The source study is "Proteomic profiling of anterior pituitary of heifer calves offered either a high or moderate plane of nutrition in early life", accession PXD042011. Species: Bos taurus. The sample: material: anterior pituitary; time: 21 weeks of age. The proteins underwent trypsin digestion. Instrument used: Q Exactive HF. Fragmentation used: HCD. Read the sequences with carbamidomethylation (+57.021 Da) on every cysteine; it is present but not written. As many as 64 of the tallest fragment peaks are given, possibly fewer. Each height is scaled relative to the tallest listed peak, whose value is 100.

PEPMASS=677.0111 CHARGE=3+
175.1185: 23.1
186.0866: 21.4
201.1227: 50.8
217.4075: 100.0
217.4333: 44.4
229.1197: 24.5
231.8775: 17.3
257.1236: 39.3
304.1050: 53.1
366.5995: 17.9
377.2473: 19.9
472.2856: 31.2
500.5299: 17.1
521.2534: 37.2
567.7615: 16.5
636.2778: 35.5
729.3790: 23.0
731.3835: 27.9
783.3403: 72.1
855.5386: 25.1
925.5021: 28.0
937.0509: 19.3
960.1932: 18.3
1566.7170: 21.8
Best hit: AGQILKQTYDKFDTNMR
Confidence in the match: 90%
Also possible: none close
Modified residues: none | Theoretical neutral mass: 2028.0099 Da | Precursor mass error: +0.8 ppm | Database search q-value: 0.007 | Observed mass: 2028.011 Da | Order not shown by the fragments: A1-Q3, I4-K11, T14-M16
Annotated peaks: y1 (175.12), y4 (521.25), y5 (636.28), y6 (783.34), b3 (257.12)